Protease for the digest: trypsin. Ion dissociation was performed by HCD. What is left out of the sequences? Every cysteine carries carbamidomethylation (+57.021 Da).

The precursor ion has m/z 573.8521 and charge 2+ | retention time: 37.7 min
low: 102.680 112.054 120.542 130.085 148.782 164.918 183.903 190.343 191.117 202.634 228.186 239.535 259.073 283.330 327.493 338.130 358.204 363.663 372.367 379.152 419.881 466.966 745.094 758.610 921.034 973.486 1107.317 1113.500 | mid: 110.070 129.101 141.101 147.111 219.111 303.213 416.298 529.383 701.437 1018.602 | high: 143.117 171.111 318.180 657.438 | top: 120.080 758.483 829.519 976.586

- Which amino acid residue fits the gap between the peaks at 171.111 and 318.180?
  The observed gap, 147.069, agrees with the residue mass of phenylalanine (F), 147.068.

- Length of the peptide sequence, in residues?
  10 residues.

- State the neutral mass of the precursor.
  1145.690 Da = 2 × (m/z − 1.00728).

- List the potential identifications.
  #1 GLFATQLIRK | 0.99

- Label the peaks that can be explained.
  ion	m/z
F immonium	120.080
y1-H2O+	129.101
y1-NH3+	130.085
a2+	143.117
y1+	147.111
b2+	171.111
int FA-CO	191.117
int FA	219.111
y2+	303.213
b3+	318.180
y3+	416.298
y4+	529.383
y5+	657.438
y6+	758.483
y7+	829.519
y8+	976.586